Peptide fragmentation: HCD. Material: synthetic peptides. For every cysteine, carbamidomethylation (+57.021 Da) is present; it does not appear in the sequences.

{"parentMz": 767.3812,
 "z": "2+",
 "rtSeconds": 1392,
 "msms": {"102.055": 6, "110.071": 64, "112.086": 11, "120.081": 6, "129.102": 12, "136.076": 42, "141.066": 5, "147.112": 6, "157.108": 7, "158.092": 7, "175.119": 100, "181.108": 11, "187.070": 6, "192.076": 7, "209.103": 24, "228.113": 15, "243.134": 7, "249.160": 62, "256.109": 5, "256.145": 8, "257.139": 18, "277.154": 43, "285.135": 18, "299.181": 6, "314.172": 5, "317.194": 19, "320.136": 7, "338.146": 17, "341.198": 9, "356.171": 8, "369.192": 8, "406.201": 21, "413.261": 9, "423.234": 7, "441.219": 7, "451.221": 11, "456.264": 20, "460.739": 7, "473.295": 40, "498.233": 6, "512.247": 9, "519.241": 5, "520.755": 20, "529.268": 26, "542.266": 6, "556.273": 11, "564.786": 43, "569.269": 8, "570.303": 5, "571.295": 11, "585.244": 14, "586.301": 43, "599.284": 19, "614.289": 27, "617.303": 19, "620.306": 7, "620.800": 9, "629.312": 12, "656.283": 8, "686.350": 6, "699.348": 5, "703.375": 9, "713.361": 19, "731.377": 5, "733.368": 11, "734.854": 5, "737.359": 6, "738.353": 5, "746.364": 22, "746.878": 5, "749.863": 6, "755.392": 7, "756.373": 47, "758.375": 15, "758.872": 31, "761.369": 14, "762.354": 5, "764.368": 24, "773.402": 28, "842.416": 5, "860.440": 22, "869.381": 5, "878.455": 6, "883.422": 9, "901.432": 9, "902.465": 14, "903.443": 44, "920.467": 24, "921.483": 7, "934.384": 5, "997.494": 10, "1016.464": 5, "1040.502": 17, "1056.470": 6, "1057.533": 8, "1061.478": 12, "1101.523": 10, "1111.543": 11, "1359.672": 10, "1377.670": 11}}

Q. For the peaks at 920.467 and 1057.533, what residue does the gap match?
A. For a gap of 137.066, the match is histidine (H), with residue mass 137.059.

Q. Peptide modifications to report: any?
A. None to report.

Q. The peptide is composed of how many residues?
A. 14 residues.

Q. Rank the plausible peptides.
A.
#1 YLEAHFGGADAARR, 0.99

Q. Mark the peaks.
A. 175.119 -> y1 | 473.295 -> y4 | 773.402 -> y8 | 920.467 -> y9 | 460.739 -> y9^2 | 1057.533 -> y10 | 529.268 -> y10^2 | 564.786 -> y11^2 | 629.312 -> y12^2 | 277.154 -> b2 | 406.201 -> b3 | 614.289 -> b5 | 761.369 -> b6 | 1061.478 -> b10 | 157.108 -> y1-H2O | 158.092 -> y1-NH3 | 456.264 -> y4-NH3 | 570.303 -> y5-H2O | 571.295 -> y5-NH3 | 699.348 -> y7-NH3 | 755.392 -> y8-H2O | 756.373 -> y8-NH3 | 902.465 -> y9-H2O | 903.443 -> y9-NH3 | 1040.502 -> y10-NH3 | 520.755 -> y10-NH3^2 | 1111.543 -> y11-NH3 | 556.273 -> y11-NH3^2 | 620.306 -> y12-H2O^2 | 620.800 -> y12-NH3^2 | 249.160 -> a2 | 586.301 -> a5 | 733.368 -> a6 | 758.375 -> p-H2O^2 | 758.872 -> p-NH3^2 | 181.108 -> int(AH-CO) | 187.070 -> int(AD) | 209.103 -> int(AH) | 243.134 -> int(LE) | 257.139 -> int(HF-CO) | 285.135 -> int(HF) | 299.181 -> int(AAR) | 314.172 -> int(LEA) | 320.136 -> int(EAH-H2O) | 338.146 -> int(EAH) | 356.171 -> int(AHF) | 102.055 -> E immonium | 110.071 -> H immonium | 112.086 -> R-NH3 immonium | 120.081 -> F immonium | 136.076 -> Y immonium